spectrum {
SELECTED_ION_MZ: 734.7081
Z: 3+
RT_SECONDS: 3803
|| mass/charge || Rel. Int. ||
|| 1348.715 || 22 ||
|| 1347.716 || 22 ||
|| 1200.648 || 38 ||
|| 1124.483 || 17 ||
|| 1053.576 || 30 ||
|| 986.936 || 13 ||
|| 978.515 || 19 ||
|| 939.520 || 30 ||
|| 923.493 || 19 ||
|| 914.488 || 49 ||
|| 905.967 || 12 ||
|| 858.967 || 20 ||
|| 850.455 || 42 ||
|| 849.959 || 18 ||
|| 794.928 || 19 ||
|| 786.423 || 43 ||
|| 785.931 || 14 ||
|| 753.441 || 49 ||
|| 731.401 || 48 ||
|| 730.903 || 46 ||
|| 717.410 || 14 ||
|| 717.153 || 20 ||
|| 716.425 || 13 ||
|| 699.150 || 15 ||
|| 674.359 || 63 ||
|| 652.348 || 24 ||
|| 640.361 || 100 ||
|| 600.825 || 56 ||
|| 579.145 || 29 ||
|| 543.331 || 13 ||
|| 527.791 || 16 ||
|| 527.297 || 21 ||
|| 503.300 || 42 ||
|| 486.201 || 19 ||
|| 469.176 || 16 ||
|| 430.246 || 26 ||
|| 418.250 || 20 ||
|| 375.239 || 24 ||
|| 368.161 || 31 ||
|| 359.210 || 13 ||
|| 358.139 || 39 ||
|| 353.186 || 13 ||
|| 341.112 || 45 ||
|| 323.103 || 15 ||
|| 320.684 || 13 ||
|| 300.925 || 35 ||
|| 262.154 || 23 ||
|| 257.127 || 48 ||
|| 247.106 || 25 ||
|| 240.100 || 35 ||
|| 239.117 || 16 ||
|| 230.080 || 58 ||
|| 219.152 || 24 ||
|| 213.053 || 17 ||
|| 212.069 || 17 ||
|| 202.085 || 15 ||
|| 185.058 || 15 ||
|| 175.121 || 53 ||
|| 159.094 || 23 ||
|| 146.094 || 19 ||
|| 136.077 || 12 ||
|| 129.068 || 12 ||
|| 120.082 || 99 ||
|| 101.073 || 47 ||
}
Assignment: DNQQQQLFFNWLHQLSR
Probability correct: 0.99
Could also be: nothing close
Modified residues: none | Elemental formula: C99H144N30O28 | Calculated monoisotopic mass: 2201.0766 Da | Precursor error: +11.7 ppm | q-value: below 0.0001 | Organism: Leuconostoc gelidum | Order taken from the database: D1-N2
Labelled peaks: 175.121 [y1]; 262.154 [y2]; 375.239 [y3]; 503.300 [y4]; 640.361 [y5]; 320.684 [y5^2+]; 753.441 [y6]; 939.520 [y7]; 1053.576 [y8]; 1200.648 [y9]; 600.825 [y9^2+]; 1347.716 [y10]; 674.359 [y10^2+]; 730.903 [y11^2+]; 794.928 [y12^2+]; 858.967 [y13^2+]; 230.080 [b2]; 358.139 [b3]; 486.201 [b4]; 785.931 [y12-18^2+]; 786.423 [y12-17^2+]; 849.959 [y13-18^2+]; 850.455 [y13-17^2+]; 914.488 [y14-17^2+]; 978.515 [y15-17^2+]; 212.069 [b2-18]; 213.053 [b2-17]; 341.112 [b3-17]; 469.176 [b4-17]; 202.085 [a2]; 257.127 [int QQ]; 101.073 [imm Q]; 120.082 [imm F]; 159.094 [imm W]; 731.401 [y11^2+ isotope]; 1348.715 [y10 isotope]

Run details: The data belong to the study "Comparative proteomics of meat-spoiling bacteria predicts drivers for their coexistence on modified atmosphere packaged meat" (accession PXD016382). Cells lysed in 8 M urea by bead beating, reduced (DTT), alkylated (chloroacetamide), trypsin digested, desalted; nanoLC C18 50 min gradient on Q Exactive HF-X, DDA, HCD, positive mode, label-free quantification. Digest: trypsin. Fragmentation by HCD; spectra measured on Q Exactive HF-X.